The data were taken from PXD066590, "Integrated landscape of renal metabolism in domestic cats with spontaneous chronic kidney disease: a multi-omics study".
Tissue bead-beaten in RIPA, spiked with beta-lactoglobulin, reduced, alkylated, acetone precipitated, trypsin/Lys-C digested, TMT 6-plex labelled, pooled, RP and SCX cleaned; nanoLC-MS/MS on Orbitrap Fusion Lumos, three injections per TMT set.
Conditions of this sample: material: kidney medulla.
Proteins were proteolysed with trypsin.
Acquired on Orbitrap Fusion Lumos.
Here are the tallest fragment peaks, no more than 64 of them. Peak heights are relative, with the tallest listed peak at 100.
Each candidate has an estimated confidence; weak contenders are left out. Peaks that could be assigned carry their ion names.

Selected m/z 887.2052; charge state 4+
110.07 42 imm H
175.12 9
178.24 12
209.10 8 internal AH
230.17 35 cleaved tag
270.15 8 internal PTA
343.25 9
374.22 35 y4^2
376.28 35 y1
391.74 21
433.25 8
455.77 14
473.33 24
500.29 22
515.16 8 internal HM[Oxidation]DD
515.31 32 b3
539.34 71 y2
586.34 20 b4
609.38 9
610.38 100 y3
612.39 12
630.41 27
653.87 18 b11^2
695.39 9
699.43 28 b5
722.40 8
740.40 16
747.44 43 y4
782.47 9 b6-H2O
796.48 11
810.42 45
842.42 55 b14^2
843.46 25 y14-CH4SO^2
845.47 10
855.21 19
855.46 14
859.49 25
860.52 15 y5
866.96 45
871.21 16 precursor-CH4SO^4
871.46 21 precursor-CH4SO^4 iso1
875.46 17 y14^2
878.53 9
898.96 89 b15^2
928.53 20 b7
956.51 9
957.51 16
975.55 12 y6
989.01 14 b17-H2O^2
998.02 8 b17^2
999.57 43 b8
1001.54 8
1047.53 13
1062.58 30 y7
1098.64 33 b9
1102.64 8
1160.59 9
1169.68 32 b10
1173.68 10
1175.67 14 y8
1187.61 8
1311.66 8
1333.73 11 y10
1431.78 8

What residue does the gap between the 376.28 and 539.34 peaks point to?
A difference of 163.06 is observed; it matches tyrosine (Y), residue mass 163.06.

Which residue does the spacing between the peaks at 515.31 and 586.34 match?
The difference is 71.03, which corresponds to alanine (A), residue mass 71.04.

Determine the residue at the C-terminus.
K = lysine.

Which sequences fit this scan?
[TMT6plex]-VADALTQAVAHM[Oxidation]DDLPTAM[Oxidation]SALSDLHAYK[TMT6plex]
Estimated confidence: 99%

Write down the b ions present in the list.
b3, b4, b5, b7, b8, b9, b10, b11, b14, b15 and b17.